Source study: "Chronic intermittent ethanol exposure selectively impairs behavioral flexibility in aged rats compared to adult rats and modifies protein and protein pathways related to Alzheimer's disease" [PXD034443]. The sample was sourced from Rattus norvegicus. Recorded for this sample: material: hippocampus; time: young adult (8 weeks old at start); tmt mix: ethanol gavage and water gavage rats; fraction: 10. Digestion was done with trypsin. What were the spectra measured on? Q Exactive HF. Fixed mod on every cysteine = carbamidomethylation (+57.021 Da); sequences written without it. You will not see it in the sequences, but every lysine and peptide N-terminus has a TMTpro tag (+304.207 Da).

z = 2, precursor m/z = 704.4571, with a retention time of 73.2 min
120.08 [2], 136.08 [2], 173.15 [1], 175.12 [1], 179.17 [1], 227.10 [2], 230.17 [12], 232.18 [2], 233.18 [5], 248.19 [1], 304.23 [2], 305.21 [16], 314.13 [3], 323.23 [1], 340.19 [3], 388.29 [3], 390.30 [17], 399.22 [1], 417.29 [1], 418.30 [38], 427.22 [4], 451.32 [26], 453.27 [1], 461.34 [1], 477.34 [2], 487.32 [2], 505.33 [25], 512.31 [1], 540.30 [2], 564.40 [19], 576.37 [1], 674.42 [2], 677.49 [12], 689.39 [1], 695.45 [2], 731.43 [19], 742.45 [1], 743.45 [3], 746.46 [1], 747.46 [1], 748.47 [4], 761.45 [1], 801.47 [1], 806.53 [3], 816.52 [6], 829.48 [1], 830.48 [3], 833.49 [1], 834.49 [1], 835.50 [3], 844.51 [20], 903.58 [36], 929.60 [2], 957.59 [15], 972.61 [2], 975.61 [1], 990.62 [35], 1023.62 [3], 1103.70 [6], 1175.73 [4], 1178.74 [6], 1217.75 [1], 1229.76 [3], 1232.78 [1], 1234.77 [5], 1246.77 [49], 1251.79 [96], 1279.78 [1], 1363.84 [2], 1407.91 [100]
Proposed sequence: ISPEILK
Chance of being right: 0.60
Runners-up: LSPELLK 0.35
Measured neutral mass: 1406.900 Da
Peak labels (first sequence): 227.10 internal PE, 305.21 whole tag, 314.13 internal SPE, 340.19 internal PEI, 390.30 a_1, 418.30 b_1, 427.22 internal SPEI, 451.32 y_1, 453.27 internal PEIL, 477.34 a_2, 487.32 b_2-H2O, 505.33 b_2, 564.40 y_2, 677.49 y_3, 695.45 prec-H2O^2, 731.43 b_4, 806.53 y_4, 816.52 a_5, 844.51 b_5, 903.58 y_5, 929.60 a_6, 957.59 b_6, 972.61 y_6-H2O, 990.62 y_6, 1407.91 prec